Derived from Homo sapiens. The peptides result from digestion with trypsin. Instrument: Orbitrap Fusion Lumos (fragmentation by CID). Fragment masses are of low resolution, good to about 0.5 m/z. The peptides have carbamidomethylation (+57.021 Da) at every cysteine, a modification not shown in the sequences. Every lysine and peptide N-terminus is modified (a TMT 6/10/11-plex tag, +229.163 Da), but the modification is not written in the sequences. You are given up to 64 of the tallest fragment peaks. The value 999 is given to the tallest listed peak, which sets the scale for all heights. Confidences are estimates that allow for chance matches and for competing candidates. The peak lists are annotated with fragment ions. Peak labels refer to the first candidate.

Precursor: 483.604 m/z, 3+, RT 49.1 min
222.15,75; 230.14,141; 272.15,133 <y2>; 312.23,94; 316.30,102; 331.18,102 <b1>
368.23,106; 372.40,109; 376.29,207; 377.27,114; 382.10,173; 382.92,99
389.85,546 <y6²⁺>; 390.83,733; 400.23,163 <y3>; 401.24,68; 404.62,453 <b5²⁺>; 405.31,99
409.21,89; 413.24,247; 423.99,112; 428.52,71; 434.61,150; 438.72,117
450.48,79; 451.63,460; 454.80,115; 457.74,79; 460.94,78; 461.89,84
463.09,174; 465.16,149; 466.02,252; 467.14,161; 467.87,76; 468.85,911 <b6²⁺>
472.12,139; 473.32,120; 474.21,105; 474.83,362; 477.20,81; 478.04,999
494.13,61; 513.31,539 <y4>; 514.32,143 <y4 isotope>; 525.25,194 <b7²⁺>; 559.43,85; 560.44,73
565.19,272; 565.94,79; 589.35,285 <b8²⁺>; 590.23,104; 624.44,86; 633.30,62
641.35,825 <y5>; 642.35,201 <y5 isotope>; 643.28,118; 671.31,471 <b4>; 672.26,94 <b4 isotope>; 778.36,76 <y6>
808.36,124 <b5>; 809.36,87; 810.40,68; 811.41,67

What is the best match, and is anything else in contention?
TPGWHQLQPR - 99%

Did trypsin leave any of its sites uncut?
No missed sites.

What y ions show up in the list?
y2, y3, y4, y5 and y6.

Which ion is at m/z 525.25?
m/z 525.25 corresponds to b7²⁺, i.e. the first 7 residues (TPGWHQL), charge 2+.